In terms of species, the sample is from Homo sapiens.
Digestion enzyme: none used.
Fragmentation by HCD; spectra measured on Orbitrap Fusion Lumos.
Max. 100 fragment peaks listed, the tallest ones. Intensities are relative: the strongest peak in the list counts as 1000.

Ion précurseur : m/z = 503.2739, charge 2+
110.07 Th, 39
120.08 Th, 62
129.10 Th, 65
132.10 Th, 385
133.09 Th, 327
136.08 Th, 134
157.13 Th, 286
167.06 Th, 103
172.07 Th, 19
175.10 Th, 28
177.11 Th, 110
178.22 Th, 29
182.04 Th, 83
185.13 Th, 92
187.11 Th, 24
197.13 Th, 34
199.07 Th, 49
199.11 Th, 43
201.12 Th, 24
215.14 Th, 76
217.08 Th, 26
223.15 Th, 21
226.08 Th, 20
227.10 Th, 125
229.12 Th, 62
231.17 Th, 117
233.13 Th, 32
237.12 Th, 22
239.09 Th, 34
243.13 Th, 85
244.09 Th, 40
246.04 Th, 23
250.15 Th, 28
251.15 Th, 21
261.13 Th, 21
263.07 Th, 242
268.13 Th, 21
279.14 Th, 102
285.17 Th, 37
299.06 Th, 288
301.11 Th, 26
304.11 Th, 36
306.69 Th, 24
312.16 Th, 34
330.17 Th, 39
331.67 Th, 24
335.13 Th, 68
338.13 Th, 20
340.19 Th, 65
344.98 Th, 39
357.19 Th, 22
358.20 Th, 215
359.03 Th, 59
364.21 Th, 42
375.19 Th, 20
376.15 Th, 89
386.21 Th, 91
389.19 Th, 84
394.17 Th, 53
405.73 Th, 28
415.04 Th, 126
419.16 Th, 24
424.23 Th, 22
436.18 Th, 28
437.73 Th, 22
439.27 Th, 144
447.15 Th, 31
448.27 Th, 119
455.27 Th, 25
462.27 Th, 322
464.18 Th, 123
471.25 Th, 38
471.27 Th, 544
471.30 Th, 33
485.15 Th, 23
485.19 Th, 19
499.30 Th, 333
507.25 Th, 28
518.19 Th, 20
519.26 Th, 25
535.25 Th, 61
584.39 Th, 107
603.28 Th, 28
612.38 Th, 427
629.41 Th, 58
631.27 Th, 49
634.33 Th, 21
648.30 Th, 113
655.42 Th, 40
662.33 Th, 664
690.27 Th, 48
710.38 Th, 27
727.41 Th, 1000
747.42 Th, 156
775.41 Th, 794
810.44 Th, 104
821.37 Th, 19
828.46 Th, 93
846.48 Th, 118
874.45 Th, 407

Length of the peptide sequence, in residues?
Residues: 8.

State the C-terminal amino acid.
L/I, leucine or isoleucine.

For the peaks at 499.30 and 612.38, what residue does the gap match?
gap=113.08; residue=leucine or isoleucine (L/I); residue mass=113.08

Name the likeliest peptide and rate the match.
RQTLLDM(+15.99)I - confident, 99%

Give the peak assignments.
132.10 [y1], 215.14 [y2-CH4SO], 250.15 [b4++], 261.13 [y2-H2O], 279.14 [y2], 285.17 [b2], 306.69 [b5++], 330.17 [y3-CH4SO], 364.21 [b6++], 376.15 [y3-H2O], 386.21 [b3], 394.17 [y3], 437.73 [b7++], 471.27 [precursor-CH4SO++], 471.30 [a4], 499.30 [b4], 507.25 [y4], 584.39 [a5], 612.38 [b5], 710.38 [b6-NH3], 727.41 [b6], 810.44 [b7-CH4SO], 874.45 [b7]

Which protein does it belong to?
Cullin-3 (CUL3, Q13618), residues 162 to 169.

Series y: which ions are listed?
y1, y2, y3 and y4.